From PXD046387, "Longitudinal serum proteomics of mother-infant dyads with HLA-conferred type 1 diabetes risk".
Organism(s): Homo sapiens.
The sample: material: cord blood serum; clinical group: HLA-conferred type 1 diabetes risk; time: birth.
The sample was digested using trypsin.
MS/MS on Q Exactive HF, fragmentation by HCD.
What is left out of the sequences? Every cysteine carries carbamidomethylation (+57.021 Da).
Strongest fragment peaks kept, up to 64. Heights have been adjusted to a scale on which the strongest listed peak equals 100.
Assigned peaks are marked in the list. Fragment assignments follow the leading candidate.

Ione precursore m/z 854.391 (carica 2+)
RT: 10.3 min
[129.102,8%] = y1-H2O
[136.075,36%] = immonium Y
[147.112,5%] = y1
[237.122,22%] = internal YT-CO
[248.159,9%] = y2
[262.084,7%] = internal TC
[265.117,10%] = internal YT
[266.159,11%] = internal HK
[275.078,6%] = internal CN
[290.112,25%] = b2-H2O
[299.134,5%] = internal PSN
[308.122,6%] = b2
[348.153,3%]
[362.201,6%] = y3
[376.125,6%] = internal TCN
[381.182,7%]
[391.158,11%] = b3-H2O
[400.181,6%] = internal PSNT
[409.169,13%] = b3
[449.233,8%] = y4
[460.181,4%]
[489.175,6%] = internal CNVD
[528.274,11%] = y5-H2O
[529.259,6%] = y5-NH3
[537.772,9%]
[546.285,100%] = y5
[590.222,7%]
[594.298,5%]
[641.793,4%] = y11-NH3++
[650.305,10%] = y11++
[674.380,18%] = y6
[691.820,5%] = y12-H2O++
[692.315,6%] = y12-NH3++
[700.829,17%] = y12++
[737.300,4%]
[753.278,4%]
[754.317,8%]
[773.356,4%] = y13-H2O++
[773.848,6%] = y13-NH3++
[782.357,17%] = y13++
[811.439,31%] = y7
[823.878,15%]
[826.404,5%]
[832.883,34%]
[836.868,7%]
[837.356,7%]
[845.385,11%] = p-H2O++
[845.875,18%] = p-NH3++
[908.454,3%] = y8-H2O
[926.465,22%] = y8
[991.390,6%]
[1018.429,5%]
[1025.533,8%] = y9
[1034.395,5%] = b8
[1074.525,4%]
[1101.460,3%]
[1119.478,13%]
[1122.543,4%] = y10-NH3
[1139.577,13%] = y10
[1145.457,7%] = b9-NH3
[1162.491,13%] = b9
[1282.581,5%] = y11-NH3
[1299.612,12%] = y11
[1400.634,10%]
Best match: (+43.01)-TYTCNVDHKPSNTK
Assignment confidence: fairly confident
Not ruled out: n/a
PTMs: carbamylation on the N-terminus | Chemical formula: C70H110N22O26S | Theoretical neutral mass: 1706.7682 Da | Neutral mass: 1706.767 Da | Residues whose order the peaks leave open: none